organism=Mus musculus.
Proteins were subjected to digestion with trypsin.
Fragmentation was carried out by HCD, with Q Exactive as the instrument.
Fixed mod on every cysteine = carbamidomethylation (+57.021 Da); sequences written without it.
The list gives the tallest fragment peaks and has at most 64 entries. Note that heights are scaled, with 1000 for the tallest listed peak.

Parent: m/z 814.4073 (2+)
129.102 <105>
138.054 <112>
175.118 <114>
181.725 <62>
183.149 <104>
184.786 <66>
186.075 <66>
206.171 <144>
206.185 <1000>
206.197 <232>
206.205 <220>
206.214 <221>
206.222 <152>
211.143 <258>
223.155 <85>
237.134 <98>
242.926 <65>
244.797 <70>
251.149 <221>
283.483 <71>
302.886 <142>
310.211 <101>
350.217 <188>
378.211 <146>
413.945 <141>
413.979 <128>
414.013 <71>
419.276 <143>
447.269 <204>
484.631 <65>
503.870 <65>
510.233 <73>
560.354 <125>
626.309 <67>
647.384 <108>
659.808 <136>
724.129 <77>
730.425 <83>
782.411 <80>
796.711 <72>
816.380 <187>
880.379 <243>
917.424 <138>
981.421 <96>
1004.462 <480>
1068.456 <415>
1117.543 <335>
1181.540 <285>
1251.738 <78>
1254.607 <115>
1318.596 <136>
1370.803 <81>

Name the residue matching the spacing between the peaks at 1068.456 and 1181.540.
They sit 113.084 apart, and that matches leucine or isoleucine (L/I) (residue mass 113.084).

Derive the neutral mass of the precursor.
That works out to 1626.800 Da: (m/z − 1.00728) × 2.

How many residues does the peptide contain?
Peptide length = 15 residues.

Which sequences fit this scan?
{"PLVHLSTPSADM[+15.9949]STR": "99%"}

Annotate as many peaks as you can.
ion	m/z
y1	175.118
a2	183.149
b2	211.143
b3	310.211
internal LVH	350.217
a4	419.276
b4	447.269
y4	510.233
b5	560.354
b6	647.384
y12(2+)	659.808
b7-H2O	730.425
precursor-CH4SO(2+)	782.411
y8-CH4SO	816.380
y8	880.379
y9-CH4SO	917.424
y9	981.421
y10-CH4SO	1004.462
y10	1068.456
y11-CH4SO	1117.543
y11	1181.540
y12-CH4SO	1254.607
y12	1318.596

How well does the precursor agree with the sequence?
Against the calculated m/z of 814.4091, the error is -2.2 ppm.

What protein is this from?
Methylcrotonoyl-CoA carboxylase subunit alpha, mitochondrial (Mccc1, Q99MR8), residues 397 to 411.